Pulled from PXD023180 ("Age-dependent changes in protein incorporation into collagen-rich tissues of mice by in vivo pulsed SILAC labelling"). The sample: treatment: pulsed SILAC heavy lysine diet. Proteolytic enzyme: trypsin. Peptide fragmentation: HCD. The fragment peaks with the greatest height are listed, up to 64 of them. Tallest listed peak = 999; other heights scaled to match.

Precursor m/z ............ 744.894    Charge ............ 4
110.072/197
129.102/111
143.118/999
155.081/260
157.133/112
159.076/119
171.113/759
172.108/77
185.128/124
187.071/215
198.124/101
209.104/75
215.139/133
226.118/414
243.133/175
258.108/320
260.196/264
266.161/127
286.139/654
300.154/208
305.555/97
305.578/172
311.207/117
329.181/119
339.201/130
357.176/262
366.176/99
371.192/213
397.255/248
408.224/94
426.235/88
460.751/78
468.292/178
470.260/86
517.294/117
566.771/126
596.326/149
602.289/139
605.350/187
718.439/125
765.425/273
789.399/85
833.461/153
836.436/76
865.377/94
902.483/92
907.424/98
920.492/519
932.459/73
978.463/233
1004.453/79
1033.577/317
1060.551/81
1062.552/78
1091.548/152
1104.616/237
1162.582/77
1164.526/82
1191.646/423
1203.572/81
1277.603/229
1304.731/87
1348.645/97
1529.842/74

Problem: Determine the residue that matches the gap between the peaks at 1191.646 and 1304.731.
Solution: A difference of 113.085 is observed; it matches leucine or isoleucine (L/I), residue mass 113.084.

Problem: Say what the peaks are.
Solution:
- 260.196: y2+
- 397.255: y3+
- 468.292: y4+
- 605.350: y5+
- 718.439: y6+
- 833.461: y7+
- 920.492: y8+
- 460.751: y8++
- 1033.577: y9+
- 517.294: y9++
- 1104.616: y10+
- 1191.646: y11+
- 596.326: y11++
- 1304.731: y12+
- 1529.842: y15+
- 765.425: y15++
- 836.436: y25+++
- 171.113: b2+
- 286.139: b3+
- 357.176: b4+
- 470.260: b5+
- 902.483: y8-H2O+
- 143.118: a2+
- 329.181: a4+
- 155.081: int PG
- 157.133: int AL-CO
- 159.076: int SA
- 185.128: int AL
- 187.071: int AD
- 209.104: int HA
- 226.118: int PGA
- 258.108: int ADA
- 266.161: int HK
- 300.154: int DAL
- 339.201: int LPGA
- 366.176: int HLD
- 371.192: int ADAL
- 426.235: int PGALS
- 110.072: imm. H

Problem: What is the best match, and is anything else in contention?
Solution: VADALANAAGHLDDLPGALSALSDLHAHKL (0.99)

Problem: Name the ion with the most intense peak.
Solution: Assignment for m/z 143.118: a2+, i.e. the first 2 residues (VA), charge 1+, minus CO.